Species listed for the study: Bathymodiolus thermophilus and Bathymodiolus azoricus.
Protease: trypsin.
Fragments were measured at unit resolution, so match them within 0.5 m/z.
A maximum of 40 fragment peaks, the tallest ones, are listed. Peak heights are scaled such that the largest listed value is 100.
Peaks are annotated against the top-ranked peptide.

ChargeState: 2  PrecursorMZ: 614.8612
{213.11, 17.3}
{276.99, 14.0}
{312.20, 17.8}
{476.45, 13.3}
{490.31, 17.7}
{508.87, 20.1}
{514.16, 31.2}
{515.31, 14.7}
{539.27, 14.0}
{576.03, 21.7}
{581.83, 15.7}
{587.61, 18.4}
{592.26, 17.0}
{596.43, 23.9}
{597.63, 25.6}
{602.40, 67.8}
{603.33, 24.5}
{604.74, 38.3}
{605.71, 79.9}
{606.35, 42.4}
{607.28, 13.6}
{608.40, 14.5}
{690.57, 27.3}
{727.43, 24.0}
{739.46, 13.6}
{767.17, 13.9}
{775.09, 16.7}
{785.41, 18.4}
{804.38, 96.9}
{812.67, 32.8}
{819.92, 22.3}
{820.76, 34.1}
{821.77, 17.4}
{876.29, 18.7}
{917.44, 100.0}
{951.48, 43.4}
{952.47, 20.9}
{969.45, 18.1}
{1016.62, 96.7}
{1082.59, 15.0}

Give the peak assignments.
917.44 is y8 | 804.38 is y7 | 1016.62 is y9 | 605.71 is parent-H2O 2+ | 951.48 is b9-H2O | 603.33 is y5 | 508.87 is y9 2+ | 969.45 is b9 | 312.20 is b3 | 490.31 is y4 | 213.11 is b2 | 1082.59 is b10 | 608.40 is b6-H2O | 539.27 is b5 | 739.46 is b7

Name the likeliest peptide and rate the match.
VLVINSLDDLK (prob. 0.99)